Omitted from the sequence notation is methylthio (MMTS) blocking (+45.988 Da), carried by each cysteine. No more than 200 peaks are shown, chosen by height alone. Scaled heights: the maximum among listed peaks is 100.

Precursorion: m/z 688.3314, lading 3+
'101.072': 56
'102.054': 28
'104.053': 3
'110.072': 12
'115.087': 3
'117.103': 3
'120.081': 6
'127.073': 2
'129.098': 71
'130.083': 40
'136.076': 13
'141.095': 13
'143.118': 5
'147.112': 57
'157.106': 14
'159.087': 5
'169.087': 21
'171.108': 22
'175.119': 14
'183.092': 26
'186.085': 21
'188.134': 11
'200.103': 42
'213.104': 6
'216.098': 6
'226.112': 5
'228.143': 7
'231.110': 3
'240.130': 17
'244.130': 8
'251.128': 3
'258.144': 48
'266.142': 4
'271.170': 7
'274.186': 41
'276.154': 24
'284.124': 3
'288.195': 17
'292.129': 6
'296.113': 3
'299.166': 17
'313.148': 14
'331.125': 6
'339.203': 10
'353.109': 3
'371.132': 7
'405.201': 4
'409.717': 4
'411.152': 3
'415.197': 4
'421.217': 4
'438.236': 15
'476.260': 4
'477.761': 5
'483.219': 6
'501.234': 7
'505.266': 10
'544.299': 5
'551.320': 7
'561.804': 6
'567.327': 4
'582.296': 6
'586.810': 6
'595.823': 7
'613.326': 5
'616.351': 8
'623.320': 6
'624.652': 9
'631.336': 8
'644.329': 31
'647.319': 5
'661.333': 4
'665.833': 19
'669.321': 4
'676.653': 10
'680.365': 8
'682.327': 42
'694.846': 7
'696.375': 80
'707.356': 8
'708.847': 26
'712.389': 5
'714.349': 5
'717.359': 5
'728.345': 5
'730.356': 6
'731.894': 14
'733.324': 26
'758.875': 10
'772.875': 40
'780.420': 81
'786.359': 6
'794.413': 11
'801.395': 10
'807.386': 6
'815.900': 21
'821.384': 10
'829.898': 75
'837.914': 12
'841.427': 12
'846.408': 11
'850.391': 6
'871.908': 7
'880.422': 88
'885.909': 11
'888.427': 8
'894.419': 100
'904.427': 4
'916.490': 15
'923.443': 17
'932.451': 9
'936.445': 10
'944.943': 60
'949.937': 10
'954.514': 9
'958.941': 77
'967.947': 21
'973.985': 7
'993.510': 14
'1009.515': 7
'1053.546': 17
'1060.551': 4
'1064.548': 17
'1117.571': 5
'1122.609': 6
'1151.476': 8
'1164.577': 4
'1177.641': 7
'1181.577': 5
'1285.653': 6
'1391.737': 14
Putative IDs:
1. AQFDRDLLGRDEQNEEK | secure
PTMs: none | Precursor mass error: +0.4 ppm | Matched intensity: 39% | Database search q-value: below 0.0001 | Source protein: Myosin-9 (MYH9, P14105) | Position in protein: 1567-1583 | Measured neutral mass: 2061.972 Da | Order not shown by the fragments: A1-Q2, F3-D4, R5-D6, L8-R10
Peaks accounted for: 101.072: Q immonium, 102.054: E immonium, 120.081: F immonium, 147.112: y1+, 200.103: b2+, 258.144: y2-H2O+, 276.154: y2+, 405.201: y3+, 415.197: b7-NH3++, 501.234: y4-H2O+, 586.810: b10++, 644.329: b11++, 665.833: y11++, 682.327: prec-H2O+++, 708.847: b12++, 714.349: y12-H2O++, 733.324: b6+, 772.875: b13++, 801.395: y13++, 821.384: b14-NH3++, 829.898: b14++, 846.408: b7+, 850.391: y14-NH3++, 885.909: b15-NH3++, 894.419: b15++, 923.443: y15-H2O++, 932.451: y15++, 949.937: b16-H2O++, 958.941: b16++
Likely also present: LGQSDPAPLQHHVEIYQK [z=3] - 438.236: y3+, 551.320: y4+, 669.321: b7+, 680.365: y5+, 916.490: y7+, 1053.546: y8+, 1391.737: y11+

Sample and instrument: The origin of the sample is Gallus gallus. The study asks how chicken astrovirus infection, linked to white chick syndrome, changes the spleen proteome. Twenty-one-day-old specific-pathogen-free White Leghorn chickens were orally infected with the virus or given PBS, and spleens taken 4 days later were compared by label-free quantitative proteomics and integrated with earlier RNA-seq data. Sample details: strain: specific-pathogen-free White Leghorn; material: spleen; time: 4 days post-infection. The proteins underwent trypsin digestion. The peptides were measured on Q Exactive.